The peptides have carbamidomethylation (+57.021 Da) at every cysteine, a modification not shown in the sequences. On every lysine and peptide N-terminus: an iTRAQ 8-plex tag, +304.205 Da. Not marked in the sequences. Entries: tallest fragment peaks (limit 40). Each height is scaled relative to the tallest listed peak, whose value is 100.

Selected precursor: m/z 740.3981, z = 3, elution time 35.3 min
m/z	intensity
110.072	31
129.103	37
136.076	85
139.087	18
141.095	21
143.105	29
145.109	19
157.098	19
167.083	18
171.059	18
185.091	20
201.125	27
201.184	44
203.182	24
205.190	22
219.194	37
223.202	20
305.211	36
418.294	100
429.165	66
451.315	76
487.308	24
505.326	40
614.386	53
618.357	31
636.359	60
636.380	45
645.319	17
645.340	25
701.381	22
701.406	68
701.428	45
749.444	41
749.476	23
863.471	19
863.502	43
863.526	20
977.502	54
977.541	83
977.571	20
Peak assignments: 451.32: y1 +K, 614.39: y2 +Y, 701.41: y3 +S, 418.29: b1 +I, 505.33: b2 +S, 636.36: b3 +M, 749.44: b4 +I, 863.50: b5 +N, 977.54: b6 +N, 487.31: b2-H2O, 618.36: b3-H2O, 157.10: int(PS-CO), 185.09: int(PS), 136.08: Y immonium, 305.21: intact tag
Top candidate: ISMINNPSEDISYK
Match probability: 99%
Modified residues: only the fixed ones; Elemental formula: C83[13C]14H159N23[15N]2O31S; Calculated monoisotopic mass: 2218.1765 Da; Share of listed intensity explained: 52%; Backbone bonds with an ion: 9 of 13; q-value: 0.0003; Protein match: UDP-glucose glycoprotein glucosyltransferase 1 (UGGT1, A0ABI7YAP5); Species: Felis catus; Precursor neutral mass: 2218.172 Da

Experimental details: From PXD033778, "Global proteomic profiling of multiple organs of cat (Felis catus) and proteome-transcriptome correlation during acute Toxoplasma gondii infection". Sample: Felis catus. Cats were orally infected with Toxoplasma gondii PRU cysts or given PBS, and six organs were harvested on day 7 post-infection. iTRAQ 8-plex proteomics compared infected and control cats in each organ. The protease used was trypsin. The instrument in this experiment was TripleTOF 5600.